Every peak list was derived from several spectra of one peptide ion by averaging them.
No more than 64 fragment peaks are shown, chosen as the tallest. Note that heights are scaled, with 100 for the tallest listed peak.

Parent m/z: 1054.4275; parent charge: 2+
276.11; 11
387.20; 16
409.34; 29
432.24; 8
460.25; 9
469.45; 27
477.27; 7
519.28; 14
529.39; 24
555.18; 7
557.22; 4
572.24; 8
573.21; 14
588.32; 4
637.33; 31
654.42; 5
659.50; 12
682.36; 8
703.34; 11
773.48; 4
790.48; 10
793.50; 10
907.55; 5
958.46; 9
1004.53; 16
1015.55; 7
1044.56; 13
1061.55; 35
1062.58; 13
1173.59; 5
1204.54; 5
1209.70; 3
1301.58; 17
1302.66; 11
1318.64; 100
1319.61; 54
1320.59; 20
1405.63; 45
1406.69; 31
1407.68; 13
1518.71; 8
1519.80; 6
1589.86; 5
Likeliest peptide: DQC[+57.0215]DALSPC[+57.0215]GPNGVC[+57.0215]DTNK
Reliability: very high, 99%
PTMs: carbamidomethylation on C3, carbamidomethylation on C9 and carbamidomethylation on C15
Elemental formula: C81H130N26O34S3
Share of listed intensity explained: 73%
Ions assigned:
276.11; 11 <?>
387.20; 16 <b3-NH3>
409.34; 29 <?>
432.24; 8 <?>
460.25; 9 <y4-NH3>
469.45; 27 <?>
477.27; 7 <y4>
519.28; 14 <b4>
529.39; 24 <?>
555.18; 7 <?>
557.22; 4 <?>
572.24; 8 <b5-H2O>
573.21; 14 <b5-NH3>
588.32; 4 <?>
637.33; 31 <y5>
654.42; 5 <?>
659.50; 12 <?>
682.36; 8 <?>
703.34; 11 <b6>
773.48; 4 <b7-NH3>
790.48; 10 <b7>
793.50; 10 <y7>
907.55; 5 <y8>
958.46; 9 <?>
1004.53; 16 <y9>
1015.55; 7 <?>
1044.56; 13 <y10-NH3>
1061.55; 35 <y10>
1062.58; 13 <y10 M+1>
1173.59; 5 <a11>
1204.54; 5 <y11-NH3>
1209.70; 3 <?>
1301.58; 17 <y12-NH3>
1302.66; 11 <y12-NH3 M+1>
1318.64; 100 <y12>
1319.61; 54 <y12 M+1>
1320.59; 20 <?>
1405.63; 45 <y13>
1406.69; 31 <y13 M+1>
1407.68; 13 <?>
1518.71; 8 <y14>
1519.80; 6 <y14 M+1>
1589.86; 5 <y15>

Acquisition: Sample source (organism): Zea mays. The fragmentation method was HCD. Fragment m/z values are accurate only to about 0.5.